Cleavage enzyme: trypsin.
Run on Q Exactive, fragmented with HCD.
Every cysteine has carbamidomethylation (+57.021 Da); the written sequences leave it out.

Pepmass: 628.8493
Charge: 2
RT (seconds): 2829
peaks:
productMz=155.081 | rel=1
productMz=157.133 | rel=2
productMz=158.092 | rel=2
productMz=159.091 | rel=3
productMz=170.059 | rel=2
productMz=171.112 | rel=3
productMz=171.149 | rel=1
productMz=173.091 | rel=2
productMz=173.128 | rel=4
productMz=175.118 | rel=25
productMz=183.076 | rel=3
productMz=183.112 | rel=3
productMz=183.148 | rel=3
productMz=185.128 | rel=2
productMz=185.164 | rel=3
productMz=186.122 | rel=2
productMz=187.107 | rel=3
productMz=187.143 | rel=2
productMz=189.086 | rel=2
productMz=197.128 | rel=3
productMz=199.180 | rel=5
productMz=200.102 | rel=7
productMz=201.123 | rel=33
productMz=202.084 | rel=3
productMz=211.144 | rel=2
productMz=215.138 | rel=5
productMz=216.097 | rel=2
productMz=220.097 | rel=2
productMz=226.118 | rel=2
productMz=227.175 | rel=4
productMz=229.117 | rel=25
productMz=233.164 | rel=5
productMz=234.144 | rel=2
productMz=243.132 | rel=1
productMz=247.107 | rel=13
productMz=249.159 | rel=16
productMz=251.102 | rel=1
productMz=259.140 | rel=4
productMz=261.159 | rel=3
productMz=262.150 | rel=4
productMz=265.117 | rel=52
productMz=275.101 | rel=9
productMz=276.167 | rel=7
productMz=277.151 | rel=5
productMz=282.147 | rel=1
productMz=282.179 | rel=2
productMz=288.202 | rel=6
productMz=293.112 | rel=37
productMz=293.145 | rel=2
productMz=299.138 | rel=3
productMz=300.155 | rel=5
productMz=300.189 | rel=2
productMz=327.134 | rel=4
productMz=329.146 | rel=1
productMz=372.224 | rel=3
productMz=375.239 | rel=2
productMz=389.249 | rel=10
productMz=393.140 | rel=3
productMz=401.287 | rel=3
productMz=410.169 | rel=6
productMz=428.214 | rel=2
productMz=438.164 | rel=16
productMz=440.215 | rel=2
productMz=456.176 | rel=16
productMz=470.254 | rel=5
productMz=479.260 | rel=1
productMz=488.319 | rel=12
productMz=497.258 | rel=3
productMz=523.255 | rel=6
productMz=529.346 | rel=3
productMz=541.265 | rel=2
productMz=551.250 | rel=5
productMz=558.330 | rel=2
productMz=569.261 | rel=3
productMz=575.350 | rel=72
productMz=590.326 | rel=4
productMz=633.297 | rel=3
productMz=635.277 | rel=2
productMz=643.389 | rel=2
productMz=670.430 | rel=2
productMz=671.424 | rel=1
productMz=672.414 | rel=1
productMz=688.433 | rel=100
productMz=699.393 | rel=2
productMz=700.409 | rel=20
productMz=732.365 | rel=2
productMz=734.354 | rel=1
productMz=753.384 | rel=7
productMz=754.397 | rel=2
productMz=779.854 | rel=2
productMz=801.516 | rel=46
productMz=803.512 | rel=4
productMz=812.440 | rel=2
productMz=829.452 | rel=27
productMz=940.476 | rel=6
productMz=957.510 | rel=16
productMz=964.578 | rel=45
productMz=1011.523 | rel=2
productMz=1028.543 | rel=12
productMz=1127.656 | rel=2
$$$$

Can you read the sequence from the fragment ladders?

Given a precursor m/z of 628.8493 and a charge of 2+, the neutral mass equals 1255.684 Da.

y ladder (C-terminus first), start = water + proton (19.018):
y1 175.118: +156.100 = R
y2 276.167: +101.049 = T
y3 389.249: +113.082 = L/I
y4 488.319: +99.070 = V
y5 575.350: +87.031 = S
y6 688.433: +113.083 = L/I
y7 801.516: +113.083 = L/I
y8 964.578: +163.062 = Y
From the final y ion to the full peptide (MH+): 292.11 = a gap that could be E + Y

Start at 1.007 (a proton) and follow the b series from the N-terminus:
b2 293.112: +292.105 = a gap that could be E + Y
b3 456.176: +163.064 = Y
b4 569.261: +113.085 = L/I

Combined: <292.105>YLLSVLTR. These steps give only the mass of each gap. Read L as L or I.

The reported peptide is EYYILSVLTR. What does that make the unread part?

EY accounts for the 292.105 gap (calc. 292.106).
The peptide's calculated mass is 1255.681 Da.

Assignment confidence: 0.99
Fragment assignments:
* 175.118 = y1
* 276.167 = y2
* 389.249 = y3
* 488.319 = y4
* 575.350 = y5
* 688.433 = y6
* 801.516 = y7
* 964.578 = y8
* 293.112 = b2
* 456.176 = b3
* 569.261 = b4
* 158.092 = y1-NH3
* 259.140 = y2-NH3
* 372.224 = y3-NH3
* 558.330 = y5-NH3
* 670.430 = y6-H2O
* 275.101 = b2-H2O
* 438.164 = b3-H2O
* 551.250 = b4-H2O
* 265.117 = a2
* 541.265 = a4
* 173.128 = internal LS-CO
* 183.112 = internal LS-H2O
* 187.107 = internal SV
* 187.143 = internal LT-CO
* 197.128 = internal LT-H2O
* 199.180 = internal IL-CO
* 201.123 = internal LS
* 215.138 = internal LT
* 227.175 = internal IL
* 282.179 = internal LSV-H2O
* 299.138 = internal YY-CO
* 300.189 = internal LSV
* 327.134 = internal YY
* 440.215 = internal YYI